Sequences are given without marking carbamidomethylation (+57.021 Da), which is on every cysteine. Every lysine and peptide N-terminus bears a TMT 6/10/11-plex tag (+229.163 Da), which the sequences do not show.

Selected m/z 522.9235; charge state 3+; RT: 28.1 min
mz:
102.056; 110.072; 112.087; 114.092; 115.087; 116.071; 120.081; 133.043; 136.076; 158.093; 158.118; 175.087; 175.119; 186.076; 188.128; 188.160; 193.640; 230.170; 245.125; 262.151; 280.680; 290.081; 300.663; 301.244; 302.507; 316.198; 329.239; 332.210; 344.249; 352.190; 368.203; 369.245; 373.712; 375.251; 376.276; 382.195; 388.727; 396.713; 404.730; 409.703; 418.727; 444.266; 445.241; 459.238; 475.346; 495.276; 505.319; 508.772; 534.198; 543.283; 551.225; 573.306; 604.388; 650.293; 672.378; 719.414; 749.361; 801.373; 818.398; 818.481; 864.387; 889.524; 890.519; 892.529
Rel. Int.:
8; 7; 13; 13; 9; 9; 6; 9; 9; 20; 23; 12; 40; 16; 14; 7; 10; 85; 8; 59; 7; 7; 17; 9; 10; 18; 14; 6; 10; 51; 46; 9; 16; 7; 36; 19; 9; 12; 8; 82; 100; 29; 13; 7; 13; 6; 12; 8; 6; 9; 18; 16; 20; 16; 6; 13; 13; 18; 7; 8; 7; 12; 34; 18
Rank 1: RW[+15.9949]DDVVCESR (confidence 0.75)
Measured neutral mass: 1565.749 Da
Peak annotations: 102.056 = immonium E; 112.087 = immonium R-NH3; 133.043 = immonium C(cam); 158.093 = y1-NH3; 175.119 = y1; 193.640 = b1++; 230.170 = tag ion; 245.125 = y2-NH3; 262.151 = y2; 352.190 = b3++; 409.703 = b4++; 459.238 = b5++; 508.772 = b6++; 534.198 = y4-NH3; 551.225 = y4; 650.293 = y5; 749.361 = y6; 801.373 = b4-NH3; 818.398 = b4; 864.387 = y7

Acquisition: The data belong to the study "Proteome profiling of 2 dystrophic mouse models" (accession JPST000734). Sample: Mus musculus. Sample details: strain: C57BL/6 background; material: tibialis anterior muscle; health: mixed: healthy and Duchenne muscular dystrophy models; time: 16 weeks of age; multiplexed genotypes: wild type, mdx, mdx52 (3 mice each); fraction: IEF fraction 47. The protease used was trypsin. Instrument: Q Exactive; fragmentation: HCD.